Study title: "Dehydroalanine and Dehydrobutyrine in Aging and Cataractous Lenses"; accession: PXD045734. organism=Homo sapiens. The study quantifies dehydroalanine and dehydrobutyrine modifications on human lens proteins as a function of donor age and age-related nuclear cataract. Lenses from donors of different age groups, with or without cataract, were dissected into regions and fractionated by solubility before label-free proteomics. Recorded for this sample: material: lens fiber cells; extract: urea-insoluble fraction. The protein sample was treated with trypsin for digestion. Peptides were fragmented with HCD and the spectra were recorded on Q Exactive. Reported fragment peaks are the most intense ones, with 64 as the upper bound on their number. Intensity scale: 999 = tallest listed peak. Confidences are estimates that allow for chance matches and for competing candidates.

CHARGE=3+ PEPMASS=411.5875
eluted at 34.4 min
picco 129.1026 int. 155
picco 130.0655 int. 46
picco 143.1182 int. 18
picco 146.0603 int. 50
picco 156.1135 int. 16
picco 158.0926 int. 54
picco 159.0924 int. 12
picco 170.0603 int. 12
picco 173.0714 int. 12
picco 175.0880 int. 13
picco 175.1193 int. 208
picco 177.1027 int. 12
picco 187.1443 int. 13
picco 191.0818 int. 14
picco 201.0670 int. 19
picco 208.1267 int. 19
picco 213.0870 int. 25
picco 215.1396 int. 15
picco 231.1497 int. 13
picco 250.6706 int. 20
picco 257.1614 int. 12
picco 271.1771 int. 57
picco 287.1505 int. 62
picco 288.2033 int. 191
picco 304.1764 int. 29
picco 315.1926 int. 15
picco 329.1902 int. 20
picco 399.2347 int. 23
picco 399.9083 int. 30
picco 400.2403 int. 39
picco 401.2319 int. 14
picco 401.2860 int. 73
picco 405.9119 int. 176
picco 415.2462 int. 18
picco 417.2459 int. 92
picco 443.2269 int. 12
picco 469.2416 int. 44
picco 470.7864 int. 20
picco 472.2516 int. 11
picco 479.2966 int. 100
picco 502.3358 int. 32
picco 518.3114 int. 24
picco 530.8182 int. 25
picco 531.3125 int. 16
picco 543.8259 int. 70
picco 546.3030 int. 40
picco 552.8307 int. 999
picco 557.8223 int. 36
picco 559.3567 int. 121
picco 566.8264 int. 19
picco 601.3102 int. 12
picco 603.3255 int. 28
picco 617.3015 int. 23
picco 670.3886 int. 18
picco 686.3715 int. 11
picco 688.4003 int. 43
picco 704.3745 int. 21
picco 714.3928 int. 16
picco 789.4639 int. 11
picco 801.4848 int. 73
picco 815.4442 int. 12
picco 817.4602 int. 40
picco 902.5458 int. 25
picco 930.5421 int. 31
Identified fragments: y1 +R (175.12); y2 +L (288.20); y3 +L (401.29); y4 +T (502.34); y5 +G (559.36); y6 +E (688.40); y7 +L (801.48); y8++ +R (479.30); y9++ +F (552.83); y1-NH3 (158.09); y2-NH3 (271.18); y6-H2O (670.39); y8-NH3++ (470.79); y9-H2O++ (543.83); b3-NH3 (415.25); b3-NH3++ (208.13); b5-NH3++ (329.19); b6-NH3 (714.39); b7-NH3 (815.44); p-NH3+++ (405.91); TL-CO internal (187.14); TL internal (215.14); FR internal (304.18); RLE internal (399.23); FRLE internal (546.30)
Proposed peptides:
#1 KFRLEGTLLR (prob. 0.99)
Formula: C56H97N17O14 | Calculated monoisotopic mass: 1231.7401 Da | Precursor error: +0.5 ppm | Explained intensity: 69% | Bond coverage: 9 of 9 | Residues the ladder does not order: none